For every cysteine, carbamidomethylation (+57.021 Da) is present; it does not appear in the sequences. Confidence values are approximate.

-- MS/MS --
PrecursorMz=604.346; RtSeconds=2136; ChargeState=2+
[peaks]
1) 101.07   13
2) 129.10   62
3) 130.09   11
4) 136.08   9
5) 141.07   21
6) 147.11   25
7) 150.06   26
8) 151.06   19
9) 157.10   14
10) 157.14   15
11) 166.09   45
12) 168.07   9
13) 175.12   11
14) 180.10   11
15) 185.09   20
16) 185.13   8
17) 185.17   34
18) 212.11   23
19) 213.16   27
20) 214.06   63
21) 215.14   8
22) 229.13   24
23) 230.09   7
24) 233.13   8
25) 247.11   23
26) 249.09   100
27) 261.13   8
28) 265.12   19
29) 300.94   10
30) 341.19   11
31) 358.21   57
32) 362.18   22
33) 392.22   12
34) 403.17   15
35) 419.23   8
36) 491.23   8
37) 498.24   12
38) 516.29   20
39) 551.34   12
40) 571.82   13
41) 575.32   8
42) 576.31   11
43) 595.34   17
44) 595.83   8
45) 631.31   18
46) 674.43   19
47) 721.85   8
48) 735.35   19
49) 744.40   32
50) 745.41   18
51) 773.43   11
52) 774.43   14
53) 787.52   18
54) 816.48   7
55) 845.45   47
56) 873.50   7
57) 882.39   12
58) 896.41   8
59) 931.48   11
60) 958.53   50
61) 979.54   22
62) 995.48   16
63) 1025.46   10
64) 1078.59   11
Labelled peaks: {"147.11": "y1", "674.43": "y6", "265.12": "a2", "787.52": "y7", "595.34": "p-H2O^2+", "403.17": "b3-H2O", "130.09": "y1-NH3", "136.08": "immonium Y", "595.83": "p-NH3^2+"}
Peptide: EYQLTNAIKK
Chance of being right: 90%
Next best: none found
Calculated monoisotopic mass: 1206.6608 Da
Intensity explained: 11%
Bond coverage: 3 of 9
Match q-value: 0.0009
Protein match: D-alanine--D-alanyl carrier protein ligase (dltA, A0AAW9K4U0)
Species: Carnobacterium maltaromaticum
Residues whose order the peaks leave open: E1-Q3, T5-K9

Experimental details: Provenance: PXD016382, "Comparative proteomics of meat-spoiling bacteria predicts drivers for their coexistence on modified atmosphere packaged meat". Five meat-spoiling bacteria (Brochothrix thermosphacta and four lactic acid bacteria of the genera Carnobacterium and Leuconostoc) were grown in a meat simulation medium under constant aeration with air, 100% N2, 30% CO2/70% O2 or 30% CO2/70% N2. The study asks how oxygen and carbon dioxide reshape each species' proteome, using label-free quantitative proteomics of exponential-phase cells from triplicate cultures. Experimental condition: material: bacterial cells; medium: meat simulation medium; time: exponential growth phase. Digest: trypsin. The instrument in this experiment was Q Exactive HF-X; ions were fragmented by HCD.